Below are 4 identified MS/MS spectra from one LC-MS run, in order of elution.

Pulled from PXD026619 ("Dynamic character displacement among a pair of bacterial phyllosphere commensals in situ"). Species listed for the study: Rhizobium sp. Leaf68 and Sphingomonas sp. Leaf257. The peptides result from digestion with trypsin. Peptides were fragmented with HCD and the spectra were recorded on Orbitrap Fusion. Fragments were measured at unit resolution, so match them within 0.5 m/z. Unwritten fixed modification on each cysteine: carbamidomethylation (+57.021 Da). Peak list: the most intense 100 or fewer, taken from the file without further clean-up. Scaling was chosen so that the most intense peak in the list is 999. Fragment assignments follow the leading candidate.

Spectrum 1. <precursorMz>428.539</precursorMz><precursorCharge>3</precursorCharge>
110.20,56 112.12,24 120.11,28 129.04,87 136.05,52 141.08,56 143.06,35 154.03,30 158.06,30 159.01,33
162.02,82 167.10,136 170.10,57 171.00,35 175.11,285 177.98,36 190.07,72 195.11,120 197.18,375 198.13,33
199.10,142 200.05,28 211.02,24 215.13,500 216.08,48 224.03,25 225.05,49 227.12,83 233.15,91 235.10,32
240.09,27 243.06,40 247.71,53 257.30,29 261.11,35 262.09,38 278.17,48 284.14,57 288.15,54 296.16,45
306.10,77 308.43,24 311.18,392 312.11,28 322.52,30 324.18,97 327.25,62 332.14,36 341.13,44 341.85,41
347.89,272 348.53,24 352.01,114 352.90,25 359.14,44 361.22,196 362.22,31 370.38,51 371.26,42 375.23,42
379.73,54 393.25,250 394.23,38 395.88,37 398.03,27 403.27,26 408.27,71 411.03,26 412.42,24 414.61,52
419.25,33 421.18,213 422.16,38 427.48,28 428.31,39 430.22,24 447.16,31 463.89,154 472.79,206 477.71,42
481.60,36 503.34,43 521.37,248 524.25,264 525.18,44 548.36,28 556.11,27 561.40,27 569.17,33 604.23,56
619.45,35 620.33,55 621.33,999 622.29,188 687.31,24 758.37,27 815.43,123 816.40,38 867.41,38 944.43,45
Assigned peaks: 175.11 [y1], 361.22 [y3], 524.25 [y4], 621.33 [y5], 311.18 [y5++], 758.37 [y6], 815.43 [y7], 408.27 [y7++], 944.43 [y8], 472.79 [y8++], 521.37 [y9++], 347.89 [y9+++], 463.89 [y8-H2O++], 215.13 [a2], 110.20 [immonium H], 136.05 [immonium Y], 362.22 [y3 isotope], 525.18 [y4 isotope], 622.29 [y5 isotope], 816.40 [y7 isotope]
Peptide matches:
#1 ELPEGHPYADR [99%]
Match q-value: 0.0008; Neutral mass: 1282.595 Da

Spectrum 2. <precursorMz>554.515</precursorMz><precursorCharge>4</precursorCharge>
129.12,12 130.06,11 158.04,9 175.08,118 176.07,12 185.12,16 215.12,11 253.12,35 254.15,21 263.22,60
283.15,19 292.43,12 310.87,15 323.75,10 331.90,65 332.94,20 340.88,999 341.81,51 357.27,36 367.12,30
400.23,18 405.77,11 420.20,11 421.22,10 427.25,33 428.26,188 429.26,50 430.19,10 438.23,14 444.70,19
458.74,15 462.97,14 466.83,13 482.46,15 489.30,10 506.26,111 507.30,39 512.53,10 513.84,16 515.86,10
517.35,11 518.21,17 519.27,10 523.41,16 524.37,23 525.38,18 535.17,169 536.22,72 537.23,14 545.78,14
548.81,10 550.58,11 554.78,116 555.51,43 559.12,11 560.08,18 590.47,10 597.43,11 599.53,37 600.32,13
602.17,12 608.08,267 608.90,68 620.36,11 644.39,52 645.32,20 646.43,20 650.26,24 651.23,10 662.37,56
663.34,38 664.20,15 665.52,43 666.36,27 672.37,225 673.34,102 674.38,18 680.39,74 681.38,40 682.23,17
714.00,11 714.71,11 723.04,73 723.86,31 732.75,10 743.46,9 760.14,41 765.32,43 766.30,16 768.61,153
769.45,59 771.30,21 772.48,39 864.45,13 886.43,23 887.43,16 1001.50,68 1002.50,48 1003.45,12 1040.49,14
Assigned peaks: 175.08 [y1], 427.25 [y3], 680.39 [y5], 340.88 [y5++], 608.08 [y10++], 665.52 [y11++], 723.04 [y12++], 772.48 [y13++], 357.27 [b3], 428.26 [b4], 263.22 [b5++], 672.37 [b6], 771.30 [b7], 886.43 [b8], 1001.50 [b9], 768.61 [b14++], 662.37 [y5-H2O], 644.39 [a6], 429.26 [b4 isotope], 673.34 [b6 isotope], 681.38 [y5 isotope], 887.43 [b8 isotope], 1002.50 [b9 isotope]
Peptide matches:
#1 RAEAPFVDDPANHDPRHDR [99%]
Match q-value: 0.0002; Neutral mass: 2214.031 Da

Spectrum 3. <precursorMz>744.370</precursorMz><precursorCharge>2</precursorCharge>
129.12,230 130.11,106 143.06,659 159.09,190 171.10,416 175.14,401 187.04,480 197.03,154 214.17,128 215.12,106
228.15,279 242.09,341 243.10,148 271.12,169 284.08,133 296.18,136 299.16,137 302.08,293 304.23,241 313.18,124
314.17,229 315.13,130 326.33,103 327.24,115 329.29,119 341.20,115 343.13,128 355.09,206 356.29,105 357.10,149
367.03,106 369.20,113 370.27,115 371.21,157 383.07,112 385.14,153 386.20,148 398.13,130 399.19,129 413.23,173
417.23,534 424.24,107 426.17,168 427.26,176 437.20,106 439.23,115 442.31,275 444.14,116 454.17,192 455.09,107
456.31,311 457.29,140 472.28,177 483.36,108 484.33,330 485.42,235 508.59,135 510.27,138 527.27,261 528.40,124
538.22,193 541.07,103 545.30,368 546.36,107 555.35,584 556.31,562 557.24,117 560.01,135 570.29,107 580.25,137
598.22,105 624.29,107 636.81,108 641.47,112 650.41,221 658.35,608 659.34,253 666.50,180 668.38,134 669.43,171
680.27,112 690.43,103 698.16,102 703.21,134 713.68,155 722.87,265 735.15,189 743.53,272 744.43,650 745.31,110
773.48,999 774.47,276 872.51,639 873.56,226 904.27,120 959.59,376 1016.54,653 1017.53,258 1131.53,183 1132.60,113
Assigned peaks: 175.14 [y1], 304.23 [y2], 417.23 [y3], 545.30 [y4], 658.35 [y5], 773.48 [y6], 872.51 [y7], 959.59 [y8], 1016.54 [y9], 1131.53 [y10], 171.10 [b2], 228.15 [b3], 357.10 [b4], 472.28 [b5], 527.27 [y4-H2O], 454.17 [b5-H2O], 598.22 [b7-H2O], 143.06 [a2], 528.40 [y4-H2O isotope], 546.36 [y4 isotope], 659.34 [y5 isotope], 774.47 [y6 isotope], 873.56 [y7 isotope], 1017.53 [y9 isotope], 1132.60 [y10 isotope]
Peptide matches:
#1 GLGEDGSVDLQLER [99%]
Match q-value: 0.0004; Neutral mass: 1486.725 Da

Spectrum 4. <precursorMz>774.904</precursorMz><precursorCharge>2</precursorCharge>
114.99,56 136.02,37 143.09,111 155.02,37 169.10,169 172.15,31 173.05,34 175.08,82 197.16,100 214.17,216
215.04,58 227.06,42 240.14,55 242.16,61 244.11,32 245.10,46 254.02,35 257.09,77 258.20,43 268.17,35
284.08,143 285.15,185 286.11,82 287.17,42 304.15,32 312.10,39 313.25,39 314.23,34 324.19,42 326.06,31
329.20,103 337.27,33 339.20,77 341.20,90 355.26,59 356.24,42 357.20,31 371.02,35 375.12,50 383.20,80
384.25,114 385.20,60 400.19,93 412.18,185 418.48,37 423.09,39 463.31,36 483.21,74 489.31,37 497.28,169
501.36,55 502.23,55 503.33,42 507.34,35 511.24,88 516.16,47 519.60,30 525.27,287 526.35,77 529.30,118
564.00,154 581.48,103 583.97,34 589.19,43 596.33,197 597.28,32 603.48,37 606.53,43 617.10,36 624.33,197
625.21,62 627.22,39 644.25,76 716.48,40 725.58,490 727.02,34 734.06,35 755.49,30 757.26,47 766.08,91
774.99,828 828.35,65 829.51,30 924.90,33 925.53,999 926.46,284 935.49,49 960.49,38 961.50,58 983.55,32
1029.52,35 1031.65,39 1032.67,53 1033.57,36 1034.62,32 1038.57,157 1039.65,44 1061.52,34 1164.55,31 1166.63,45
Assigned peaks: 175.08 [y1], 329.20 [y3], 400.19 [y4], 529.30 [y5], 644.25 [y6], 828.35 [y8], 925.53 [y9], 1038.57 [y10], 1166.63 [y12], 725.58 [y15++], 197.16 [b2], 383.20 [b4], 511.24 [b6], 624.33 [b7], 214.17 [y2-H2O], 169.10 [a2], 355.26 [a4], 412.18 [a5], 483.21 [a6], 596.33 [a7], 766.08 [parent-H2O++], 625.21 [b7 isotope], 829.51 [y8 isotope], 926.46 [y9 isotope], 1039.65 [y10 isotope]
Peptide matches:
#1 VPGEGALPALDEAPGR [99%]
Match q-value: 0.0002; Neutral mass: 1547.793 Da